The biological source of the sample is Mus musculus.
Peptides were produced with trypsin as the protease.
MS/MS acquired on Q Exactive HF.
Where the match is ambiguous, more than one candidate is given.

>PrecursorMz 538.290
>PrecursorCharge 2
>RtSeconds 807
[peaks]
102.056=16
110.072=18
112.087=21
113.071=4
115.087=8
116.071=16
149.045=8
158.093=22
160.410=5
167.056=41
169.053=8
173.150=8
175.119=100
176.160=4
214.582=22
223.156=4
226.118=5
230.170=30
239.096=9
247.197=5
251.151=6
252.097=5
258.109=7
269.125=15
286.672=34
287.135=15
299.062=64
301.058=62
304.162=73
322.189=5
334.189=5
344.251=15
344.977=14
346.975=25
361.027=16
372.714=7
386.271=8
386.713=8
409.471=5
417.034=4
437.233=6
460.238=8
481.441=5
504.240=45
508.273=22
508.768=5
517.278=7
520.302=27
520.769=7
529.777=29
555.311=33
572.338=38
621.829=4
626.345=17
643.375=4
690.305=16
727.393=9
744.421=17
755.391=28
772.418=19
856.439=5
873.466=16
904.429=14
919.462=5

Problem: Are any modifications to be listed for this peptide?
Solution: Yes, record a TMT 6/10/11-plex tag on the N-terminus.

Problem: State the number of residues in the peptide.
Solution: 7 residues long.

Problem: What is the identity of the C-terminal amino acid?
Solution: R, arginine.

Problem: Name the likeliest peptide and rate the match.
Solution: {"[+229.1629]-RADAEER": 0.95}

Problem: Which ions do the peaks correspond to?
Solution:
y1 175.12
y2 304.16
y4 504.24
y6 690.31
b1 386.27
b3 572.34
b4 643.38
b4++ 322.19
b5 772.42
b5++ 386.71
y1-NH3 158.09
y2-NH3 287.14
b3-NH3 555.31
b4-NH3 626.35
b5-NH3 755.39
a5 744.42
precursor-NH3++ 529.78
internal-ADA 258.11
immonium E 102.06
immonium R-NH3 112.09
cleaved tag 230.17

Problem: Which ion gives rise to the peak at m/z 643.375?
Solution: What appears at m/z 643.375 is b4, namely the first 4 residues (RADA), charge 1+.

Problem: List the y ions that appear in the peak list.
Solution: y1, y2, y4 and y6.

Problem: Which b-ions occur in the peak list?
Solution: b1, b3, b4 and b5.

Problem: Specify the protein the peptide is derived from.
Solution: OTU domain-containing protein 4 (Otud4, B2RRE7), residues 505 to 511.